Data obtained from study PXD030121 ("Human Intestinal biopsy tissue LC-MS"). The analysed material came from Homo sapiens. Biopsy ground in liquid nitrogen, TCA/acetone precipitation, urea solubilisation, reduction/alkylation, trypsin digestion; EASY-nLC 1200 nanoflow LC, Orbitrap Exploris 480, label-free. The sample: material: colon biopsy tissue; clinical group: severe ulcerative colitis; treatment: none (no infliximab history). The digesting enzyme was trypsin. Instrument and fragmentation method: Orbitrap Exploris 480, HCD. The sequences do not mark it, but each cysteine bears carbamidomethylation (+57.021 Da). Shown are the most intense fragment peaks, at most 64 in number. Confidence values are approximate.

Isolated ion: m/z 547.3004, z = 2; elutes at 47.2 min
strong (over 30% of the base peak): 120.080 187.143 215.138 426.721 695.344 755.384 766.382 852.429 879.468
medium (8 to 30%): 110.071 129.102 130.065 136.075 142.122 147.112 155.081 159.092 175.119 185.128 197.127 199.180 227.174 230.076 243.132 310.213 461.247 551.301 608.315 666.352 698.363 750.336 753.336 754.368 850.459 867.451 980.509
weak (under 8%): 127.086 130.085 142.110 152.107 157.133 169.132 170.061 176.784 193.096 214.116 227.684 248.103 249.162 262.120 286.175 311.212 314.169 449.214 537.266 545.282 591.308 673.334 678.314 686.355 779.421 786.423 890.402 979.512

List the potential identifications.
1. LTLASFTQGR, 0.99

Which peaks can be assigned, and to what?
120.08 -> imm F, 157.13 -> internal-LA-CO, 175.12 -> y1, 185.13 -> internal-LA, 187.14 -> a2, 197.13 -> b2-H2O, 215.14 -> b2, 286.18 -> internal-TLA, 310.21 -> b3-H2O, 461.25 -> y4, 608.32 -> y5, 678.31 -> y6-NH3, 695.34 -> y6, 766.38 -> y7, 879.47 -> y8, 980.51 -> y9

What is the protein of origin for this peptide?
FK506-binding protein-like (FKBPL, Q9UIM3), residues 187 to 196.

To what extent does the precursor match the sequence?
-5.9 ppm, based on a calculated m/z of 547.3037.

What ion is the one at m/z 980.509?
The peak at m/z 980.509 is assigned to y9, which represents the last 9 residues (TLASFTQGR), charge 1+.